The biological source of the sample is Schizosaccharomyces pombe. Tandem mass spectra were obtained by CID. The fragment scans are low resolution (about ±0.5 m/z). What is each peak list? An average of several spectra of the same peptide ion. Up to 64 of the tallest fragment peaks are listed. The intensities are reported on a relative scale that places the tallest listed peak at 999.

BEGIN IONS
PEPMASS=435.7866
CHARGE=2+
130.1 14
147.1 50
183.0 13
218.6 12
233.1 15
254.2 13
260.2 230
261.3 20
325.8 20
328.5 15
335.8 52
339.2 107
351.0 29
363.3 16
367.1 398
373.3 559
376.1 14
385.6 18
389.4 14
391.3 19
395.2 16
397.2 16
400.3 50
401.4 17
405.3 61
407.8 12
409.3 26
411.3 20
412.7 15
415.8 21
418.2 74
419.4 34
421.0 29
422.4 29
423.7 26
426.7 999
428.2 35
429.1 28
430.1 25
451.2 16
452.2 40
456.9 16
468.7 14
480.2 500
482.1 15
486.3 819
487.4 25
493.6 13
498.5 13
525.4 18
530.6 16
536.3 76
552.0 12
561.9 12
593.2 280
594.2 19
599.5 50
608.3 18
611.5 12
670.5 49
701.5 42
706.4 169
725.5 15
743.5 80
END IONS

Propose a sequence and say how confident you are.
EAALLILK [0.99]

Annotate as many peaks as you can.
y1 147.1
y2 260.2
y6^2 335.8
y3 373.3
prec-H2O^2 426.7
b5-H2O 480.2
y4 486.3
y4 M+1 487.4
y5 599.5
y6 670.5
b7-H2O 706.4

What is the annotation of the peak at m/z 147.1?
You are looking at y1 at m/z 147.1, which corresponds to the last residue (K), charge 1+.